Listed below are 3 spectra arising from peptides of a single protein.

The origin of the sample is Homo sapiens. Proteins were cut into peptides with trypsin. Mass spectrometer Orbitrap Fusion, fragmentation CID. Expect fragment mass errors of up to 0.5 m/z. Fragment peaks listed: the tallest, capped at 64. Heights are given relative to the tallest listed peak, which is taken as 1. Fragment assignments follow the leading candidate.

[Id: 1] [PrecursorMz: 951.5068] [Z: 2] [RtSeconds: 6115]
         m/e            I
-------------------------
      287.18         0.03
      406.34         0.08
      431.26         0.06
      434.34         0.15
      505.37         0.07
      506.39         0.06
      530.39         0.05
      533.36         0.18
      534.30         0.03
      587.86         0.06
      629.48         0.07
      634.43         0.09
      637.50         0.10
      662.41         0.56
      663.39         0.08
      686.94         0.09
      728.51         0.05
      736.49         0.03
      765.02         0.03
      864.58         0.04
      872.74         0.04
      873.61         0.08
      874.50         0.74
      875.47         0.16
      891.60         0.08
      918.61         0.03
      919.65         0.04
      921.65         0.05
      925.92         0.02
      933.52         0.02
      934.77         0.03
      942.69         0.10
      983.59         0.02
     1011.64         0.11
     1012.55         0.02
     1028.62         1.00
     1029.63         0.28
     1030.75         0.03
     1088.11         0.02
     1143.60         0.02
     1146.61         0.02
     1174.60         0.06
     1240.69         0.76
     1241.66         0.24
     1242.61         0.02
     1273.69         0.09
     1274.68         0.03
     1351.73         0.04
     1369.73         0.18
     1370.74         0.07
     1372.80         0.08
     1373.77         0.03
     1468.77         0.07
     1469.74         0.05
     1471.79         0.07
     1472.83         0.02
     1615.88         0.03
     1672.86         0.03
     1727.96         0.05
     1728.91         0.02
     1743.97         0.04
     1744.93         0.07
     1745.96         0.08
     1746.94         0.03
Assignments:
mz,ion
287.18,b1
406.34,a2
431.26,y4
434.34,b2
505.37,a3
530.39,y5
533.36,b3
534.30,b3 M+1
587.86,b8^2+
629.48,y6
634.43,a4
637.50,b9^2+
662.41,b4
663.39,b4 M+1
686.94,b10^2+
728.51,y7
736.49,b11^2+
873.61,y8-H2O
874.50,b6
875.47,b6 M+1
891.60,y8
942.69,p-H2O^2+
983.59,a7
1011.64,b7
1012.55,b7 M+1
1028.62,y9
1029.63,y9 M+1
1143.60,y10
1146.61,a8
1174.60,b8
1240.69,y11
1241.66,y11 M+1
1273.69,b9
1274.68,b9 M+1
1351.73,y12-H2O
1369.73,y12
1370.74,y12 M+1
1372.80,b10
1373.77,b10 M+1
1468.77,y13
1469.74,y13 M+1
1471.79,b11
1472.83,b11 M+1
1615.88,y14
1727.96,b14
1728.91,b14 M+1
Top candidate: [TMT6plex]-GFVEPDHYVVVGAQR, probability 99%

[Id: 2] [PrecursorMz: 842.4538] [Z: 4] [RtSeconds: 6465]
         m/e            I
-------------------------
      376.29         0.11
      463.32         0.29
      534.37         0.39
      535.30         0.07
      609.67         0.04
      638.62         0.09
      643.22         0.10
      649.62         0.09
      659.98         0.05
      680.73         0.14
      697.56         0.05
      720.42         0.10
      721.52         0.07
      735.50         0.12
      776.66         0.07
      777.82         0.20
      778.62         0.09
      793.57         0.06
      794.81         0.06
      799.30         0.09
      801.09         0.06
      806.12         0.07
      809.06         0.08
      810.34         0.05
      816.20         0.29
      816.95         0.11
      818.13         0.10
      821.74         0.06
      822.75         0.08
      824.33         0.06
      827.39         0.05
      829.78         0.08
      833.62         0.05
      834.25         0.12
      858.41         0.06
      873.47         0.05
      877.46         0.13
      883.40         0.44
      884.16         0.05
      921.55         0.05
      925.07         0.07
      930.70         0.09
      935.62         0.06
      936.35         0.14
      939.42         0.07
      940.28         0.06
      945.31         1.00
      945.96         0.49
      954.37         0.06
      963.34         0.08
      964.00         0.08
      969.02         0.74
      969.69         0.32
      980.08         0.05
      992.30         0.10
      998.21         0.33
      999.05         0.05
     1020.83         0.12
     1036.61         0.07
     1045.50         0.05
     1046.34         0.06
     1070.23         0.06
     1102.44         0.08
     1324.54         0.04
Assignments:
mz,ion
376.29,y1
463.32,y2
534.37,y3
535.30,y3 M+1
643.22,b13^3+
649.62,b7^2+
680.73,b14^3+
720.42,y4
777.82,b16^3+
816.20,b17^3+
858.41,y12^2+
883.40,b19^3+
921.55,y6
945.31,b20^3+
964.00,b13^2+
969.02,b21^3+
998.21,b22^3+
1020.83,b14^2+
1036.61,y7
Top candidate: [TMT6plex]-TMQNVK[TMT6plex]HPVTGQFLYQDSNWASK[TMT6plex], probability 99%

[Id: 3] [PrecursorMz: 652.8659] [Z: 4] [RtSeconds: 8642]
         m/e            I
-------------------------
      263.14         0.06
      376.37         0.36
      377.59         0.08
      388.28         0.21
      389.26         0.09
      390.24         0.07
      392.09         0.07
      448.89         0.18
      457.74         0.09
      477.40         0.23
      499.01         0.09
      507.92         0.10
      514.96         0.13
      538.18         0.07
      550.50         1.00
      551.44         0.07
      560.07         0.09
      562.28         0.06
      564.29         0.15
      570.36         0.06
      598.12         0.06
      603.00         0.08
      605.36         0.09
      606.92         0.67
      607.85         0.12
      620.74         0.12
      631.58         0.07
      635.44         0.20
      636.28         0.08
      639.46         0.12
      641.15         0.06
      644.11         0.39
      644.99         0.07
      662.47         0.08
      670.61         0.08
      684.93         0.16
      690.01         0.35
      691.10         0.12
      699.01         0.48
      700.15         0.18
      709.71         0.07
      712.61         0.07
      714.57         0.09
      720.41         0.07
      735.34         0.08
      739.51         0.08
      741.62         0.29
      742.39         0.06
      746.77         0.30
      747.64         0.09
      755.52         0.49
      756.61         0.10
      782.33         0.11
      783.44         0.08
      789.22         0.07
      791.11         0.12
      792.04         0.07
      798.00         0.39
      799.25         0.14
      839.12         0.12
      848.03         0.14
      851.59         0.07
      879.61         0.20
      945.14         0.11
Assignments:
mz,ion
376.37,y1
477.40,y2
507.92,y6^2+
550.50,b9^2+
564.29,y7^2+
605.36,y3
606.92,b10^2+
635.44,b11^2+
670.61,y9^2+
684.93,b12^2+
699.01,y10^2+
714.57,b5
720.41,y4
741.62,b13^2+
755.52,y11^2+
791.11,y12^2+
798.00,b14^2+
839.12,y13-H2O^2+
848.03,y13^2+
851.59,y5
879.61,b15^2+
945.14,b16^2+
Top candidate: [TMT6plex]-VANAESLNAIGVLIYMDQTK[TMT6plex], probability 99%

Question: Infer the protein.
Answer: Transferrin receptor protein 1 (TFRC, P02786).

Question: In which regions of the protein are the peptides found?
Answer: VANAESLNAIGVLIYMDQTK (268-287), GFVEPDHYVVVGAQR (395-409), TMQNVKHPVTGQFLYQDSNWASK (509-531).

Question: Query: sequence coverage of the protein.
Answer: 58 of 760 amino acid residues (8%).